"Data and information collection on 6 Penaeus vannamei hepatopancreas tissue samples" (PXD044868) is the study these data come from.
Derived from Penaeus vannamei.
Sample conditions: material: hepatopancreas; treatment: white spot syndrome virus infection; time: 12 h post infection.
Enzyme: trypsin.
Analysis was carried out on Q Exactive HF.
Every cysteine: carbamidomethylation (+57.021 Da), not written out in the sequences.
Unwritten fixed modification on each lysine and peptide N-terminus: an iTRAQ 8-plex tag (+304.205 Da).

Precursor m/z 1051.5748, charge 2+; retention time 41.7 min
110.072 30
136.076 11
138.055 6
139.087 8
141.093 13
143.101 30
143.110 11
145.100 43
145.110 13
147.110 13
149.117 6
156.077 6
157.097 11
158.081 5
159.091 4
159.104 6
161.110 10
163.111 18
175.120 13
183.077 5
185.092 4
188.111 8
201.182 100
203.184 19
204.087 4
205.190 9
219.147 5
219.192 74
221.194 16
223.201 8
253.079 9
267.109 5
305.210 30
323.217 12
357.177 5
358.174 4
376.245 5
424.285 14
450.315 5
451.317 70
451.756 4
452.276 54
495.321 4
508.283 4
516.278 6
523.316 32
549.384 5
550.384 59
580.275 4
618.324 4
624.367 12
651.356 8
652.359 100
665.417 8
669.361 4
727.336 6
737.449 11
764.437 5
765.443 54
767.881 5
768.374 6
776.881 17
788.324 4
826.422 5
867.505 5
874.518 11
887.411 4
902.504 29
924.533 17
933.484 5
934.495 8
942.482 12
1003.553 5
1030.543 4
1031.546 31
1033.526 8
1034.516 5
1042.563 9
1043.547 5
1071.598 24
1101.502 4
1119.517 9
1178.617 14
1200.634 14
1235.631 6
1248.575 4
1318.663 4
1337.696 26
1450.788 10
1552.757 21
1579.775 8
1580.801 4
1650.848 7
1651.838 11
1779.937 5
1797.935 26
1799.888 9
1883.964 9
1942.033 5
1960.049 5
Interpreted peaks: 110.072 = Imm-H, 267.109 = HE internal, 305.210 = whole tag, 424.285 = a1, 451.317 = y1, 452.276 = b1, 495.321 = a2, 516.278 = b6^2, 523.316 = b2, 550.384 = y2, 618.324 = b8^2, 624.367 = a3, 652.359 = b3, 665.417 = y3, 669.361 = y9^2, 737.449 = a4, 765.443 = b4, 767.881 = b11-H2O^2, 776.881 = b11^2, 826.422 = b12^2, 867.505 = y5, 902.504 = b5, 924.533 = y6, 1003.553 = a6, 1031.546 = b6, 1042.563 = parent-H2O^2, 1071.598 = y7, 1178.617 = b7, 1200.634 = y8, 1235.631 = b8, 1318.663 = b9-H2O, 1337.696 = y9, 1450.788 = y10, 1552.757 = b11, 1650.848 = y12, 1651.838 = b12
Peptide call: FAEIHEFGTTDVK 0.99
Chemical formula: C82[13C]14H148N22[15N]2O28 | Monoisotopic mass: 2101.1305 Da | Bond coverage: 11 of 12 | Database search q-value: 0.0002 | Protein: Adenosine kinase (C7M84_024003, A0A3R7MPY8) | Protein positions: 168-180 | Observed mass: 2101.135 Da | Residues whose order the peaks leave open: none